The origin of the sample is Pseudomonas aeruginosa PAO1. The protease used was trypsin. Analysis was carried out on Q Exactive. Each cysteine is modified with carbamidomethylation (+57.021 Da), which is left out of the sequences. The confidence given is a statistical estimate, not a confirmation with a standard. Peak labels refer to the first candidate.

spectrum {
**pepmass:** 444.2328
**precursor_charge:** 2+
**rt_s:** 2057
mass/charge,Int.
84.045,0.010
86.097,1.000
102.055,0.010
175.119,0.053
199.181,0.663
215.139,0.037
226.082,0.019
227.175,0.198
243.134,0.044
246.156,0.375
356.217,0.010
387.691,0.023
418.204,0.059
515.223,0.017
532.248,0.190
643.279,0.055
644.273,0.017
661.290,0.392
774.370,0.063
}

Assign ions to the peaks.
y_1 175.119, y_2 246.156, y_4 418.204, y_5 532.248, y_6 661.290, y_7 774.370, y_7++ 387.691, b_2 227.175, b_3 356.217, y_5-NH3 515.223, y_6-H2O 643.279, a_2 199.181, int. LE-CO 215.139, int. LE 243.134, E-H2O immonium 84.045, L/I immonium 86.097, E immonium 102.055

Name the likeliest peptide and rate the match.
  LLENGDAR [0.99]

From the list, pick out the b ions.
b2 and b3.